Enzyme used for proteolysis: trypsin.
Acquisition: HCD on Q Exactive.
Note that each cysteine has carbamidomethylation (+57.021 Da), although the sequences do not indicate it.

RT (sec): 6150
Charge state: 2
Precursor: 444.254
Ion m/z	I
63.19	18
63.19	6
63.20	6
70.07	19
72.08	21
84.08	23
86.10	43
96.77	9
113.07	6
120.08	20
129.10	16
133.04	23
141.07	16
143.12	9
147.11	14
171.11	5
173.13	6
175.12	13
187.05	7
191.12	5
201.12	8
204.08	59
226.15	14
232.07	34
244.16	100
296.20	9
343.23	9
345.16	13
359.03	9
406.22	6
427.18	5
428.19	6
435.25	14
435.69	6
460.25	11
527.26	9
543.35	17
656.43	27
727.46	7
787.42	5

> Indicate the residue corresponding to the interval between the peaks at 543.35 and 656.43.
A gap of 113.08 fits leucine or isoleucine (L/I), residue mass 113.08.

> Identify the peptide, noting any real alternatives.
CALTVVPK (confidence 99%)

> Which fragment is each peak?
  70.07 Imm-P
  72.08 Imm-V
  84.08 Imm-K-NH3
  86.10 Imm-L/I
  129.10 y1-H2O
  133.04 a1
  147.11 y1
  173.13 internal TV-CO
  201.12 internal TV
  204.08 a2
  226.15 y2-H2O
  232.07 b2
  244.16 y2
  296.20 internal VVP
  343.23 y3
  345.16 b3
  428.19 b4-H2O
  435.25 prec-H2O^2
  527.26 b5-H2O
  543.35 y5
  656.43 y6

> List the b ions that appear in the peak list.
b2 and b3.